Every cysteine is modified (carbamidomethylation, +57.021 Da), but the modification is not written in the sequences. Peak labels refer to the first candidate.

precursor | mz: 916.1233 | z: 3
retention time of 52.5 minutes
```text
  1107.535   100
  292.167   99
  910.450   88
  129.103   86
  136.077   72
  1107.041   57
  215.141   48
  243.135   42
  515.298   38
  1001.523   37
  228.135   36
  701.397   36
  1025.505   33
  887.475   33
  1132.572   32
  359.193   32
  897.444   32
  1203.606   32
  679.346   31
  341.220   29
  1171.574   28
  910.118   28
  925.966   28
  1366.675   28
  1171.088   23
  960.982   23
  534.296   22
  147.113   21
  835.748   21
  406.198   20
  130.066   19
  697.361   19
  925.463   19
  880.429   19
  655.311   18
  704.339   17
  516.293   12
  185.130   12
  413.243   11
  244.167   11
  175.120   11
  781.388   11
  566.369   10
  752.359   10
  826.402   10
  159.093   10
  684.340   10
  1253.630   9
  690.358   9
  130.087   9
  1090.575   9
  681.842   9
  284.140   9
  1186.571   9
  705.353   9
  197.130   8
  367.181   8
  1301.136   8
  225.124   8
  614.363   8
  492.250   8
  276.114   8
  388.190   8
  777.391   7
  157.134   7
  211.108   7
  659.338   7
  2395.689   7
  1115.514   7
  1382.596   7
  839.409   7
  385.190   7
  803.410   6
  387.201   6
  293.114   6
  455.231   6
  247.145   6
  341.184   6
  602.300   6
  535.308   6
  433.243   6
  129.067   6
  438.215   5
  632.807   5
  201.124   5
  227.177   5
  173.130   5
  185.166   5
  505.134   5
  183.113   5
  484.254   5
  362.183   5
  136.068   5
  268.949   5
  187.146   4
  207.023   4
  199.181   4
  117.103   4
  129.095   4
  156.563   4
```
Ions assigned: 129.103 = y1-H2O, 130.087 = y1-NH3, 136.077 = Imm-Y, 147.113 = y1, 159.093 = Imm-W, 173.130 = TV-CO internal, 183.113 = TV-H2O internal, 201.124 = TV internal, 215.141 = a2, 225.124 = b2-H2O, 243.135 = b2, 284.140 = PW internal, 292.167 = YK internal, 293.114 = YE internal, 341.184 = y3-H2O, 359.193 = y3, 367.181 = PWT-H2O internal, 385.190 = PWT internal, 388.190 = b3-H2O, 406.198 = b3, 455.231 = YKY internal, 492.250 = KYEA internal, 515.298 = y4, 516.293 = b4-H2O, 534.296 = b4, 602.300 = y10(2+), 614.363 = y5, 632.807 = b10-NH3(2+), 679.346 = b5-H2O, 681.842 = b11-H2O(2+), 697.361 = b5, 701.397 = y6, 826.402 = b6, 880.429 = b7-NH3, 887.475 = y7, 897.444 = b7, 910.118 = p-H2O(3+), 910.450 = p-NH3(3+), 925.463 = y15(2+), 925.966 = y15(2+) M+1, 960.982 = y16(2+), 1001.523 = y8, 1025.505 = y17(2+), 1107.041 = y18(2+), 1107.535 = b18-H2O(2+), 1132.572 = y9, 1171.088 = y19(2+), 1186.571 = y10-NH3, 1203.606 = y10, 1366.675 = y11
Peptide matches:
1. EIYKYEAPWTVYAMNWSVRPDK | firm, 99%
Mods: none; Formula: C129H184N30O35S; Calculated mass: 2745.3261 Da; Intensity explained: 74%; Stretches of unproven order: E1-I2, P8-V11, P20-D21

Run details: This one is from Homo sapiens. Digestion was done with trypsin. MS/MS fragmentation: HCD.